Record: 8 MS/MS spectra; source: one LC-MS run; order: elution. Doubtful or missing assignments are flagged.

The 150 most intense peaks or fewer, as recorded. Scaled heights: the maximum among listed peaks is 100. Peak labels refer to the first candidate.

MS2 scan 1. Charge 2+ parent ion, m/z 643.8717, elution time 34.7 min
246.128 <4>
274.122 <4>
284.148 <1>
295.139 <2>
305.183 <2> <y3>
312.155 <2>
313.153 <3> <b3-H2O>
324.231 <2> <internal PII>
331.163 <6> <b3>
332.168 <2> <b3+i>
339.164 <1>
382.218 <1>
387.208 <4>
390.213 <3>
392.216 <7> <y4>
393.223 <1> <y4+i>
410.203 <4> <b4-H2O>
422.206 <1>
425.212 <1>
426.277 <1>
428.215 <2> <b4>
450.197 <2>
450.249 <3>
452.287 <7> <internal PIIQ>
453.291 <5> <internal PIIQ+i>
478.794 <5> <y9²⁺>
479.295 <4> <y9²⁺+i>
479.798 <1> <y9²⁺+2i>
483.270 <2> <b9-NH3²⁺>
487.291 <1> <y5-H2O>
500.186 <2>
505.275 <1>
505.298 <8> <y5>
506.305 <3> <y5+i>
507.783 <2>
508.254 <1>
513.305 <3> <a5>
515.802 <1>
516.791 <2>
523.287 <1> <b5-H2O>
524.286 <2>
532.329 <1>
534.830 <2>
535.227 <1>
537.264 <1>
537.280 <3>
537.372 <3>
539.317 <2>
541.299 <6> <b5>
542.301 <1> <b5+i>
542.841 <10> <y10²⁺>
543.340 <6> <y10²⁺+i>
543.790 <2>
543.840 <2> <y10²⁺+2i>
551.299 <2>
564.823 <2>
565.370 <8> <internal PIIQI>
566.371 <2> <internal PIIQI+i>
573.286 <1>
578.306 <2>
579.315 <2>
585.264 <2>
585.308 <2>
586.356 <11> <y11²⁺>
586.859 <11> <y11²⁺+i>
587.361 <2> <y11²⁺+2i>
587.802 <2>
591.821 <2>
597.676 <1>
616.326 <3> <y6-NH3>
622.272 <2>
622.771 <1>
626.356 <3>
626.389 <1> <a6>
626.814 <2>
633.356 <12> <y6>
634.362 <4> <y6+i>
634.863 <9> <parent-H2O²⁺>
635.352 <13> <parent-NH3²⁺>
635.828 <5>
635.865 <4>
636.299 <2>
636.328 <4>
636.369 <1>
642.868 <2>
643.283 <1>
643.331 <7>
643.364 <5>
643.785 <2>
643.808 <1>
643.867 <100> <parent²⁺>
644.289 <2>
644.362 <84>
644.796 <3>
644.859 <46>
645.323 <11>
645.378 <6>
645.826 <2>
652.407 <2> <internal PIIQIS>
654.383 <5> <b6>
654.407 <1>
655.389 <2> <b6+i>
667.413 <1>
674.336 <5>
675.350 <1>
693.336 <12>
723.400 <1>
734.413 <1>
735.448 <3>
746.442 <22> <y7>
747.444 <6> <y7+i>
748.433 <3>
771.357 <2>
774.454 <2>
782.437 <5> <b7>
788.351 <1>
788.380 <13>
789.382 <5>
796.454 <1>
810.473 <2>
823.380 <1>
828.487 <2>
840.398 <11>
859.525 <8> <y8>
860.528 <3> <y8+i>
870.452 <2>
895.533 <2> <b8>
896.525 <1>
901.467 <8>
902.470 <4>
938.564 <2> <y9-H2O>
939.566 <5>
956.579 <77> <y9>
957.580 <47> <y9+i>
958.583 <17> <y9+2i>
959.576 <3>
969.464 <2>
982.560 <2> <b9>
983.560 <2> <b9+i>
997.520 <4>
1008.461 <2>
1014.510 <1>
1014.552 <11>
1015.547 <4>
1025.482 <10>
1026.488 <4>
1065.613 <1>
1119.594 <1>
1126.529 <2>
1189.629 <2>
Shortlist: {"N(+0.98)SKPIIQISTGK": "99%"}

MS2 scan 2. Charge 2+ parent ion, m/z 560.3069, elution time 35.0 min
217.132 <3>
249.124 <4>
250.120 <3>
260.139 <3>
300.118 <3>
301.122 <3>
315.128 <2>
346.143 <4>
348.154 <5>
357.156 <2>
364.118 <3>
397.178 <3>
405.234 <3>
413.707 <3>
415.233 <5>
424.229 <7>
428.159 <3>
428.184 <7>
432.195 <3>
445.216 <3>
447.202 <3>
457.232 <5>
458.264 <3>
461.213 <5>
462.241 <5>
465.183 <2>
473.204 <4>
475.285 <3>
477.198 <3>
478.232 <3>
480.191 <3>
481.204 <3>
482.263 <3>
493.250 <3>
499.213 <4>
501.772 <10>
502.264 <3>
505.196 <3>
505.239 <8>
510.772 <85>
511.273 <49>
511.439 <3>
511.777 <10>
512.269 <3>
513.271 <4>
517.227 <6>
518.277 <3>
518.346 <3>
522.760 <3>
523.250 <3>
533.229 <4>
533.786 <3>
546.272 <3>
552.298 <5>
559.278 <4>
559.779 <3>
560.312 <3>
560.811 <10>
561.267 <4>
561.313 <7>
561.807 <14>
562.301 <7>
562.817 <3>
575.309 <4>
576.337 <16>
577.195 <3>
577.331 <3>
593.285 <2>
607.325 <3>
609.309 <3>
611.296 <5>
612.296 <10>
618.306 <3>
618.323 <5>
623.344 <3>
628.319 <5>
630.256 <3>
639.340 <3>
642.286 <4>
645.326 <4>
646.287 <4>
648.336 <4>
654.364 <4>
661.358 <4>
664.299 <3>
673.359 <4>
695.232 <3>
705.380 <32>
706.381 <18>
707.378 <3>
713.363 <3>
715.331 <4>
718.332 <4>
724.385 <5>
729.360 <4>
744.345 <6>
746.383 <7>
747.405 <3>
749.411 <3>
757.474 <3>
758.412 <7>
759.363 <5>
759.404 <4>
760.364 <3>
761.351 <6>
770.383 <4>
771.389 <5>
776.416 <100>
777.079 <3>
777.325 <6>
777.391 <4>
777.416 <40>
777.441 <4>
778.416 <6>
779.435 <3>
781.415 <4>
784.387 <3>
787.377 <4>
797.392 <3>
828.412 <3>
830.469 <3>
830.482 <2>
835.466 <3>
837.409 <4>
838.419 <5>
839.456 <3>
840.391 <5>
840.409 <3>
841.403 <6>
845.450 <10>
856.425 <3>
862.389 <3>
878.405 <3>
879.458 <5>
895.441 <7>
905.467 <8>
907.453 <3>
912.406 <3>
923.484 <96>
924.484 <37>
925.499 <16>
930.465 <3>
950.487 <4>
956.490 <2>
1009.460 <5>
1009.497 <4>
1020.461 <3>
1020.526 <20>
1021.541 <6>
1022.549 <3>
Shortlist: no reliable match

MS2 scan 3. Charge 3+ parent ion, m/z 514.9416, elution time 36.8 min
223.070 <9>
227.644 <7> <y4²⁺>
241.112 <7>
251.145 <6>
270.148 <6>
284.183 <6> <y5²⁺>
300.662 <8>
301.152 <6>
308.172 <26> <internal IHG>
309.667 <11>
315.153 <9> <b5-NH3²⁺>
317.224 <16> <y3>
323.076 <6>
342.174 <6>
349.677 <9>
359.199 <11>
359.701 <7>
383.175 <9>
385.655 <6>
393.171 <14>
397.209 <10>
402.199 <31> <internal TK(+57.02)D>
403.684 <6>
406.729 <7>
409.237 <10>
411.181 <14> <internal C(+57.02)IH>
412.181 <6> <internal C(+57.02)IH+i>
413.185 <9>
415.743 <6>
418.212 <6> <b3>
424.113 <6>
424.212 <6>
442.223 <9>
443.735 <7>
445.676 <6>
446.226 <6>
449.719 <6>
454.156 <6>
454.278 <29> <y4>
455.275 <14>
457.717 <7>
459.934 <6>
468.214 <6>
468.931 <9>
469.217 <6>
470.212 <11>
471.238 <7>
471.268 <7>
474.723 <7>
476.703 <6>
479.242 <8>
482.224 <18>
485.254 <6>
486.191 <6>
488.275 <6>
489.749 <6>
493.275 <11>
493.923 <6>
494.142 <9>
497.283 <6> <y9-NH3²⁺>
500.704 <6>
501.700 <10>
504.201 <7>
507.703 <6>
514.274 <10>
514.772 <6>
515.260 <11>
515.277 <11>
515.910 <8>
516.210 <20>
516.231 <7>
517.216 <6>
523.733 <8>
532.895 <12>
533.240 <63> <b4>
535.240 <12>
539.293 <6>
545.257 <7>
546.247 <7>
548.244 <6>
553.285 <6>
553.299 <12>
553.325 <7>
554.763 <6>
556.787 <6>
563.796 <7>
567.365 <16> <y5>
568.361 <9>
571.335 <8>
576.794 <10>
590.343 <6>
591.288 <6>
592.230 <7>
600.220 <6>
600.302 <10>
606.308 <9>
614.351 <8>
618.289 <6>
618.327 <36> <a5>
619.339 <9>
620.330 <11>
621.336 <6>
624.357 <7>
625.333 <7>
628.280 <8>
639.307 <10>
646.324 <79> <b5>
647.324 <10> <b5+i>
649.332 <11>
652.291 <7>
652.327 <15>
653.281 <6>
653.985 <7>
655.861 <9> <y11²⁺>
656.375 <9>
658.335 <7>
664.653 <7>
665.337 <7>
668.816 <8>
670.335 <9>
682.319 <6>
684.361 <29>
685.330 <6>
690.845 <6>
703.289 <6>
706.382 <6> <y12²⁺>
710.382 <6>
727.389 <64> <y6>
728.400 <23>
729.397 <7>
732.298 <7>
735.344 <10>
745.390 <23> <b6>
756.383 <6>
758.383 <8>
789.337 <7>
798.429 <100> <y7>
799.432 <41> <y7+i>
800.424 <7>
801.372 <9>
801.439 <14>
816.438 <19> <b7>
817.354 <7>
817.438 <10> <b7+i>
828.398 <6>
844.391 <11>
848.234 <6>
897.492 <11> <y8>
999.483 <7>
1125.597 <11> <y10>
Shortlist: {"MTK(+57.02)DLVAC(+57.02)IHGLK": "70%", "something unlisted": "30%"}

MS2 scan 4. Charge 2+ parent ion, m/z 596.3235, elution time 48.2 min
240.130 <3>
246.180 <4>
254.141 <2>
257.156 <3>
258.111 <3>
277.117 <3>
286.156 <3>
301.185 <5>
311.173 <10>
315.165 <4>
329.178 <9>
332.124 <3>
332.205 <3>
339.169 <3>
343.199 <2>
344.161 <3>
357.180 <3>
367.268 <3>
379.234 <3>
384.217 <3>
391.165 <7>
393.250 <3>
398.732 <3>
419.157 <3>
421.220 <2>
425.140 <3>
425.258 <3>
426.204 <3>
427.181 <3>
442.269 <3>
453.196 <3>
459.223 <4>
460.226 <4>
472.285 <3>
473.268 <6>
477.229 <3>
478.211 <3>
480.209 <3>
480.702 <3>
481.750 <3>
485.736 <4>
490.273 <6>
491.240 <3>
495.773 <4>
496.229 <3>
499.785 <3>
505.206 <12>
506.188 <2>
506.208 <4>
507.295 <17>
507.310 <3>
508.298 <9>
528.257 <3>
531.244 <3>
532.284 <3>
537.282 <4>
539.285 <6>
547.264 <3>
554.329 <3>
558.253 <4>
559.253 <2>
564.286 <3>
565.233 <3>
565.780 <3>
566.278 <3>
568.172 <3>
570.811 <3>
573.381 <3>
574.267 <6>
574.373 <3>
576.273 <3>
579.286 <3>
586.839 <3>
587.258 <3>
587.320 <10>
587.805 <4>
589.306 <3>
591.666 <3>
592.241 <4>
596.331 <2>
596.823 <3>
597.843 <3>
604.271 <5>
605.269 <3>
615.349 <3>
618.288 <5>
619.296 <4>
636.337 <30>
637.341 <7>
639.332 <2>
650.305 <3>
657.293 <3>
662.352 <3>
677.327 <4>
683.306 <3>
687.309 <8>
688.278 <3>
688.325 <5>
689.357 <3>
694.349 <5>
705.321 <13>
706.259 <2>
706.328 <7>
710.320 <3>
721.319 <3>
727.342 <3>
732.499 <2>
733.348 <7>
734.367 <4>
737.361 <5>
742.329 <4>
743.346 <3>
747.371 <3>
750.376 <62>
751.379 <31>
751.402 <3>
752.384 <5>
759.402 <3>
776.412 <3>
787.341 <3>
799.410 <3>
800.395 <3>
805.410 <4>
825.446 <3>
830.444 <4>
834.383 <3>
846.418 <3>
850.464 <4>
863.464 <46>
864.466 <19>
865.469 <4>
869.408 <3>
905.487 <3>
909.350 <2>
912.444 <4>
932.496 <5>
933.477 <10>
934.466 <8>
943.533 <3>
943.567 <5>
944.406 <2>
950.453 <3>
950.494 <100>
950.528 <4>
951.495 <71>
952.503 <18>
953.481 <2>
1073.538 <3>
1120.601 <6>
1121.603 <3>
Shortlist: not identified

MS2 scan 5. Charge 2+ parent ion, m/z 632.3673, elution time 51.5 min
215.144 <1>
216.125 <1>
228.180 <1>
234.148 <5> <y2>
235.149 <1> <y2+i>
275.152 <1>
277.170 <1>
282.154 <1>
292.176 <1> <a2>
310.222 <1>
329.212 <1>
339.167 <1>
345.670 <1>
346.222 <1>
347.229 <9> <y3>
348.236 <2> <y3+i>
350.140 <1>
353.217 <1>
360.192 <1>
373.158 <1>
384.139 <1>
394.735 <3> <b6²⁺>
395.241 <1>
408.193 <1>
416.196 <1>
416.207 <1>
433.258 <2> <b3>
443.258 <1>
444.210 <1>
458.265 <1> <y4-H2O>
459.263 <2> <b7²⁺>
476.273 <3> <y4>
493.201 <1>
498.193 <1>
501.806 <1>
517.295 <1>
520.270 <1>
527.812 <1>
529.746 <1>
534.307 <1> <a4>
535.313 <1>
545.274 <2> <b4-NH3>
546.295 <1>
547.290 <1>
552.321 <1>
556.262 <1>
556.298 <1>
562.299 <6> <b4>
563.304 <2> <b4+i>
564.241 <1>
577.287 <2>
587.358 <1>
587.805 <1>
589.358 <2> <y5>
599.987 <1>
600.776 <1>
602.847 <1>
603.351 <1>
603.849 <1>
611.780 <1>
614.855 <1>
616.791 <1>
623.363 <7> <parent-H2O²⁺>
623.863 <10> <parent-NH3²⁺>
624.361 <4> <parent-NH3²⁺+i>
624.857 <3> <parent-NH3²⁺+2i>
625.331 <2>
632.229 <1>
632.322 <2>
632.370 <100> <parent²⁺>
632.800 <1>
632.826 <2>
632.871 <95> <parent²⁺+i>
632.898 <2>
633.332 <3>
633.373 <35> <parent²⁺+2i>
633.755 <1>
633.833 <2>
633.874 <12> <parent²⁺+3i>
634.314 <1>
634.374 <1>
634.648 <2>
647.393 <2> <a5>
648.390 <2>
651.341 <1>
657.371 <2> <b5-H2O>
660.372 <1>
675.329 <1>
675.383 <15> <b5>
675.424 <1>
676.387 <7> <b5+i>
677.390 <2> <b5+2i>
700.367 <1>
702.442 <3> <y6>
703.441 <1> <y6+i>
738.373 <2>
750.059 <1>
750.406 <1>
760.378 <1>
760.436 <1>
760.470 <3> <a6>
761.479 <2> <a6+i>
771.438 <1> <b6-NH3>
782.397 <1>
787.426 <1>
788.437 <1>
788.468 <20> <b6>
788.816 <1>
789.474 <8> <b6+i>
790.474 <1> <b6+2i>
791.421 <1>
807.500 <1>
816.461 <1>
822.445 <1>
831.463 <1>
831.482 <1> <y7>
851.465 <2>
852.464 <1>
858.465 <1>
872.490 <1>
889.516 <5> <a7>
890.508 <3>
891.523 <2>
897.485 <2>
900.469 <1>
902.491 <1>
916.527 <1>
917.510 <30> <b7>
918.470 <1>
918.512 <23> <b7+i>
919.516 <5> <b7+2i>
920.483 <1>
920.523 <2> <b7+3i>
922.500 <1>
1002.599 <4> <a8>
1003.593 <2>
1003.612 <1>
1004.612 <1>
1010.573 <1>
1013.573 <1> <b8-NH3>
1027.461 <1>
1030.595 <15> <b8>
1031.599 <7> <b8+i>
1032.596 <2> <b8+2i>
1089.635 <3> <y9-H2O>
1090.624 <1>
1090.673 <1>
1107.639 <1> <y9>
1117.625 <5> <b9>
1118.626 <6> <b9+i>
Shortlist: {"RYLELLELSK": "75%", "something unlisted": "25%"}

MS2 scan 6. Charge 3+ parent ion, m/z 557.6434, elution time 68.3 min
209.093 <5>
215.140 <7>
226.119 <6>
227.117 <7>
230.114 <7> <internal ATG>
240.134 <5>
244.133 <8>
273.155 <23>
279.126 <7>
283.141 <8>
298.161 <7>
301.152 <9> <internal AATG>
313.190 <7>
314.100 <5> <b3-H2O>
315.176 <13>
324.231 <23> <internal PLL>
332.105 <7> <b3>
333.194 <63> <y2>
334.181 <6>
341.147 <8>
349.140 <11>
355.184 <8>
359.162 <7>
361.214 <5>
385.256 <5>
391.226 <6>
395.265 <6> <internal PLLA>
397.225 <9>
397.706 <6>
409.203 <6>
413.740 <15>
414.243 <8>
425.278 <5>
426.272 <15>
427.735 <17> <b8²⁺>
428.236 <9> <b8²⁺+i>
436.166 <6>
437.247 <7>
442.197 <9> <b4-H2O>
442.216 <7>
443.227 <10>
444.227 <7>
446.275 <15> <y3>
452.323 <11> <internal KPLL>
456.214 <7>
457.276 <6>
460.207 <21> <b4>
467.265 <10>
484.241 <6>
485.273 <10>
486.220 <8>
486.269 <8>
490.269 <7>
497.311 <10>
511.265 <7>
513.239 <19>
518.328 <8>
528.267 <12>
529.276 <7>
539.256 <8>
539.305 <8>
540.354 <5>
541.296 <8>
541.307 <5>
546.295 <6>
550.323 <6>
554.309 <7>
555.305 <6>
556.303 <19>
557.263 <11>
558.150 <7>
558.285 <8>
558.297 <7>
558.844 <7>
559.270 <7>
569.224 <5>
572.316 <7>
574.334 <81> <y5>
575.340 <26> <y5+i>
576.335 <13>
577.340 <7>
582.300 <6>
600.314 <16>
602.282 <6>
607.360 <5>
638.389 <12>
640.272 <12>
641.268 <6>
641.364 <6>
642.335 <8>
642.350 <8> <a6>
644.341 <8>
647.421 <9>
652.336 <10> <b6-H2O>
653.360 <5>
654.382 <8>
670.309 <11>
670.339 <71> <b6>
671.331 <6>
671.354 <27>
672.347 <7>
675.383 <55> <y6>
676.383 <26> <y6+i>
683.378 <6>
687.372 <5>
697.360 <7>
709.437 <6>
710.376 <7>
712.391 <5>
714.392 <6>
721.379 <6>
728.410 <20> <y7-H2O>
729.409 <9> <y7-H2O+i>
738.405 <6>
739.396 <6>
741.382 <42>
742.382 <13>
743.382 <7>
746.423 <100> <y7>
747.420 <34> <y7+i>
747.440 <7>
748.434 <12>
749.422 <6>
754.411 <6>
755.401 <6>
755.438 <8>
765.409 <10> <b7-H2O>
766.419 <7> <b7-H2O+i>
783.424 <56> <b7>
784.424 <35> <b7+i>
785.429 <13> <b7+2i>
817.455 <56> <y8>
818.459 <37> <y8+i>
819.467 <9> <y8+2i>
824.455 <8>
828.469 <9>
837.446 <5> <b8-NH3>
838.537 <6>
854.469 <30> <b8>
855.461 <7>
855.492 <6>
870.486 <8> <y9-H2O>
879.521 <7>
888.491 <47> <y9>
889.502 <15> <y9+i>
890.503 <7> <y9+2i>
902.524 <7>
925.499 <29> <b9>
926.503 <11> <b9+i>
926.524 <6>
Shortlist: {"TDN(+0.98)KPLLAAATGAIWK": "95%"}

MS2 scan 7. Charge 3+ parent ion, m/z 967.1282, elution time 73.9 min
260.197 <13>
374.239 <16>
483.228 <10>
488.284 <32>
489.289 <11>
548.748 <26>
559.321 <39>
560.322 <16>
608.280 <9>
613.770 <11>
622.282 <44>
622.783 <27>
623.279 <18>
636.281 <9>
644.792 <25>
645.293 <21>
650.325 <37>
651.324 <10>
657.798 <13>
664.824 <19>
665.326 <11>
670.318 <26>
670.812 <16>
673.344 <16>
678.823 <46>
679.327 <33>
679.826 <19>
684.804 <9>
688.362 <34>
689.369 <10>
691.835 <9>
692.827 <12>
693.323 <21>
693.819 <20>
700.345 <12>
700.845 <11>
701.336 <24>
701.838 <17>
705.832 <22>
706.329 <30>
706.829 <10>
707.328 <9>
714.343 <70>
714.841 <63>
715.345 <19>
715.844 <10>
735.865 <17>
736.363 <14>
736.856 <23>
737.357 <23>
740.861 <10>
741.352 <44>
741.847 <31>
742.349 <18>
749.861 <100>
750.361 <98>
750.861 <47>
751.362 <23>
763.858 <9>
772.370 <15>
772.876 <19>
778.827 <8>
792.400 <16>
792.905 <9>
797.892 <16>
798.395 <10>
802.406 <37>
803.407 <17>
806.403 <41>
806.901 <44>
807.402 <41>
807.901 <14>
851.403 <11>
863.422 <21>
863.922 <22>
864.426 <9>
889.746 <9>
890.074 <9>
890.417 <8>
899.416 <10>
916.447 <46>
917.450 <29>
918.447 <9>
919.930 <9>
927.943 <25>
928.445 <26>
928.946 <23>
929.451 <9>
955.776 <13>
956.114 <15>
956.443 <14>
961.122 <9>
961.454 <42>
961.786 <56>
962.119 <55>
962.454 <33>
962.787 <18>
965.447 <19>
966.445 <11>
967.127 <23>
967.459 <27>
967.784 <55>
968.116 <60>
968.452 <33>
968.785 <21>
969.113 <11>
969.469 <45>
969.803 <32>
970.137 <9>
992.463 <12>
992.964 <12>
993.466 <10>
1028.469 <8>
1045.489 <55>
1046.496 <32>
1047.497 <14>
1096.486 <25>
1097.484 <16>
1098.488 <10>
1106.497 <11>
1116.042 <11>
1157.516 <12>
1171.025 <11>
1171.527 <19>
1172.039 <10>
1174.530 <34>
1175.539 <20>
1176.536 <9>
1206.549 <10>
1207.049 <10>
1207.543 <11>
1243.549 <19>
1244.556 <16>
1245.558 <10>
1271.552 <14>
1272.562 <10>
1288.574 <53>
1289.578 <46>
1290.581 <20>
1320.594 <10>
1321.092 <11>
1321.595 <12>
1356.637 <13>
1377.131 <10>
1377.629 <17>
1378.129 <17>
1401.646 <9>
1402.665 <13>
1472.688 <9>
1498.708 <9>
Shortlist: unknown

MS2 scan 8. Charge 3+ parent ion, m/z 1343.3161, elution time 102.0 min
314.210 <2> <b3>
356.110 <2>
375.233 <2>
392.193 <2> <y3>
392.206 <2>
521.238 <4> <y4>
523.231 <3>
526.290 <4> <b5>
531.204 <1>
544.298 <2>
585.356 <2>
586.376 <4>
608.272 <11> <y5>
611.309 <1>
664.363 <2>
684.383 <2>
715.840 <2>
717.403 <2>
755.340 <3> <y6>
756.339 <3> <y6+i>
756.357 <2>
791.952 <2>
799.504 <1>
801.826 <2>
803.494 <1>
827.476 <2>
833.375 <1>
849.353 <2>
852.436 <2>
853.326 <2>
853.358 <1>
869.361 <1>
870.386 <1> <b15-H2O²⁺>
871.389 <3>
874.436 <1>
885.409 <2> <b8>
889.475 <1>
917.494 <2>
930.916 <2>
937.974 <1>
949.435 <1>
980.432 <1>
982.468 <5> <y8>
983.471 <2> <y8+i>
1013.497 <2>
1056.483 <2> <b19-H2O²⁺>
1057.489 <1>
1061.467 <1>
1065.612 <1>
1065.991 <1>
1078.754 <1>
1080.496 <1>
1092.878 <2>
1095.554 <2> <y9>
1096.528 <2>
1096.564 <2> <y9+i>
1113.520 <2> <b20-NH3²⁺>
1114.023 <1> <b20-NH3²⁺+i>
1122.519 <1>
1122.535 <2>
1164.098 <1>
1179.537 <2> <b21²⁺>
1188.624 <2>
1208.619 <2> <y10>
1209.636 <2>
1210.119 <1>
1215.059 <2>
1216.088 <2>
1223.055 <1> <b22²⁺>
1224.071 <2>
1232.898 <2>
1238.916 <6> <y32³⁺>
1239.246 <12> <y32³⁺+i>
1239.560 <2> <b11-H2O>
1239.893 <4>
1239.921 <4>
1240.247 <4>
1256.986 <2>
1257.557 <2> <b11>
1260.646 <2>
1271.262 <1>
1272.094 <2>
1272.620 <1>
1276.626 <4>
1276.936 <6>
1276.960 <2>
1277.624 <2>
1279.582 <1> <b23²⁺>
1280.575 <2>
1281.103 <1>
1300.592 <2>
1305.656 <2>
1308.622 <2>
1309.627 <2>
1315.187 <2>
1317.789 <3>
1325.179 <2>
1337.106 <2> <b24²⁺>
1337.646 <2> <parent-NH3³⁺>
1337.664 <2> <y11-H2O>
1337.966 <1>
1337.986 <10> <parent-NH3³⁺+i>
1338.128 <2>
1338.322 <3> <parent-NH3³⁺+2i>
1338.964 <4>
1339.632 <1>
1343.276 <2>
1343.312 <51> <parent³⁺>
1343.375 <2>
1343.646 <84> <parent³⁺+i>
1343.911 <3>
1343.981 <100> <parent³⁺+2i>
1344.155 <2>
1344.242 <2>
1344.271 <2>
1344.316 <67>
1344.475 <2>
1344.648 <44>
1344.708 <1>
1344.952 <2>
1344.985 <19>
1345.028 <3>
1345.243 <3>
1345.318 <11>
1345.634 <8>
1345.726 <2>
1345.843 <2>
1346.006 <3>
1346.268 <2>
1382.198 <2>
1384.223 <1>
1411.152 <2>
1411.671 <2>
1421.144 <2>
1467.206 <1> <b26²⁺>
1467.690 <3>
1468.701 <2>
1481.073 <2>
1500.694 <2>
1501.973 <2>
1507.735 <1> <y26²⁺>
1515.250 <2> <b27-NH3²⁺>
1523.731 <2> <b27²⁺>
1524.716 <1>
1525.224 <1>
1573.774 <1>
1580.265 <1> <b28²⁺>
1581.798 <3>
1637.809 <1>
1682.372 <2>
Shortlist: {"SLLPDTEEEN(+0.98)QEENKTGTILDSLDFILLNFSEMNK": "35%", "SLLPDTEEENQEEN(+0.98)KTGTILDSLDFILLNFSEMNK": "25%", "SLLPDTEEENQ(+0.98)EENKTGTILDSLDFILLNFSEMNK": "20%", "something unlisted": "20%"}

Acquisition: The analysed material came from Adineta vaga. Sample conditions: material: whole animal soluble protein extract. Digestion was done with trypsin. The instrument was timsTOF Pro.